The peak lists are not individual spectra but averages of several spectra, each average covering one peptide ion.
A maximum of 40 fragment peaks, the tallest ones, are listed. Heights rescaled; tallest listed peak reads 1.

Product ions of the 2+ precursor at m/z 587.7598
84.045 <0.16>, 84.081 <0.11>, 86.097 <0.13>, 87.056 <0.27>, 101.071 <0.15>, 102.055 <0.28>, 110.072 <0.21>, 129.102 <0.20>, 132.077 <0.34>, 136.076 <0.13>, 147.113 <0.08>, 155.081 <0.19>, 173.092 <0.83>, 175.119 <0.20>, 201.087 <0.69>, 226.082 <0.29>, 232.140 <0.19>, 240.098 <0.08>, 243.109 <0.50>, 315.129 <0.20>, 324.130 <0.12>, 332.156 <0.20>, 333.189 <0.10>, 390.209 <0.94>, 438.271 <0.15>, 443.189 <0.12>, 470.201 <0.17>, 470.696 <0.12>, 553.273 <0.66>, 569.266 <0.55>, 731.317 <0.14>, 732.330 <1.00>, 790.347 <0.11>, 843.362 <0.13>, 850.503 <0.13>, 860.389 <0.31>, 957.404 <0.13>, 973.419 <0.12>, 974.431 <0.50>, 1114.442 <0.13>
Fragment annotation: 175.12 [y1], 232.14 [y2], 333.19 [y3], 390.21 [y4], 569.27 [y5], 732.33 [y6], 860.39 [y7], 974.43 [y8], 201.09 [b2], 315.13 [b3], 443.19 [b4], 843.36 [y7-NH3], 957.40 [y8-NH3], 173.09 [a2], 243.11 [internal-NQ], 84.05 [Imm-E-H2O], 87.06 [Imm-N], 101.07 [Imm-Q], 102.06 [Imm-E], 136.08 [Imm-Y]
ID: AENQYY[Oxidation]GTGR
Match confidence: 99%
Modified residues: oxidation on Y6
Chemical formula: C49H71N15O19
Calculated mass: 1173.5051 Da
Organism: Escherichia coli
Residues the ladder does not order: A1-E2

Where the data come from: The sample is from Escherichia coli. Fragmentation | HCD.